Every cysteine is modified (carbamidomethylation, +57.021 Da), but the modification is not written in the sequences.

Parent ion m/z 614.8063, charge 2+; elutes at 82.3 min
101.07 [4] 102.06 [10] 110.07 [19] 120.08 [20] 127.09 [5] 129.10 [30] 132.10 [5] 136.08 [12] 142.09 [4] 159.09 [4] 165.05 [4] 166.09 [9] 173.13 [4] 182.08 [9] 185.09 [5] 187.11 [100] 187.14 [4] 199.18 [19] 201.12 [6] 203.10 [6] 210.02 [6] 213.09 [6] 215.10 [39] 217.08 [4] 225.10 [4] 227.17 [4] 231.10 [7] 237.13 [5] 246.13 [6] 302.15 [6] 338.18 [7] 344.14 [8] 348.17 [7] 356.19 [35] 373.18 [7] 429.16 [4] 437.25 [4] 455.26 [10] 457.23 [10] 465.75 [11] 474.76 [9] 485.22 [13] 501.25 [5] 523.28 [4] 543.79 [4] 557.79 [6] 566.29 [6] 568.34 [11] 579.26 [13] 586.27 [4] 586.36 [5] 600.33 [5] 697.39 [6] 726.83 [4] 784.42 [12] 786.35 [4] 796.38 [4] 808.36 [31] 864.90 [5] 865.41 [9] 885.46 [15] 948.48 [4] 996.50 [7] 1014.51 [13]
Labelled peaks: imm. E 102.06; imm. H 110.07; y1+ 132.10; a2+ 187.11; y2-H2O+ 201.12; int(ET-CO) 203.10; int(ET-H2O) 213.09; b2+ 215.10; int(SE) 217.08; int(HS) 225.10; int(ET) 231.10; int(VH) 237.13; y3-H2O+ 338.18; b3+ 344.14; y3+ 356.19; y4-H2O+ 437.25; y4+ 455.26; y5+ 568.34; y6+ 697.39; y7+ 784.42; y8+ 885.46; y9-H2O+ 996.50; y9+ 1014.51
Ranked matches:
  DVETSELVHSL (confidence 0.99)
Elemental formula: C52H85N13O21
Calculated monoisotopic mass: 1227.5983 Da
Share of listed intensity explained: 51%
Cleavages seen: 8 of 10
Species: Homo sapiens

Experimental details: Derived from Homo sapiens. Sample conditions: material: prefrontal cortex, sarkosyl-insoluble filament extract; clinical group: FTLD-TDP type C; extract: sarkosyl-insoluble, chymotrypsin digest; fraction: 1. Digest: chymotrypsin. MS2 spectra: HCD, acquired on Q Exactive Plus.